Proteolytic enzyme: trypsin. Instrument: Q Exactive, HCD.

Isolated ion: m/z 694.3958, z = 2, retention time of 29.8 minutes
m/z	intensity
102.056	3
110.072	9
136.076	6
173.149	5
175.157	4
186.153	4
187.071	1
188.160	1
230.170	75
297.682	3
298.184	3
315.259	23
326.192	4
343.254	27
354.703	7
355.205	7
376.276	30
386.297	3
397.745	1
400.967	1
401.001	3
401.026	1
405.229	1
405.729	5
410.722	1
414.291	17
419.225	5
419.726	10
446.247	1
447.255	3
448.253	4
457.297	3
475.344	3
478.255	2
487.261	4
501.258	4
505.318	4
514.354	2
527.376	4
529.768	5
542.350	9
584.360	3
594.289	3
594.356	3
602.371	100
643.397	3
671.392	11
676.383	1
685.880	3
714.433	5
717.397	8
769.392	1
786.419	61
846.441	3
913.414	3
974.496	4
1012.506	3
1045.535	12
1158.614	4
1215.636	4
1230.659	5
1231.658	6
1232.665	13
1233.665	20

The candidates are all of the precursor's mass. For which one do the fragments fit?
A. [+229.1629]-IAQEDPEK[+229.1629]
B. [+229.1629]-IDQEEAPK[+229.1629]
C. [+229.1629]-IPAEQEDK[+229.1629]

[+229.1629]-IAQEDPEK[+229.1629], option A.

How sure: 0.99
Fragment matches: 102.056 (Imm-E); 230.170 (whole tag); 315.259 (a1); 343.254 (b1); 376.276 (y1); 386.297 (a2); 414.291 (b2); 505.318 (y2); 514.354 (a3); 542.350 (b3); 584.360 (y3-H2O); 602.371 (y3); 643.397 (a4); 671.392 (b4); 685.880 (p-NH3++); 717.397 (y4); 769.392 (b5-NH3); 786.419 (b5); 846.441 (y5); 974.496 (y6); 1012.506 (b7); 1045.535 (y7)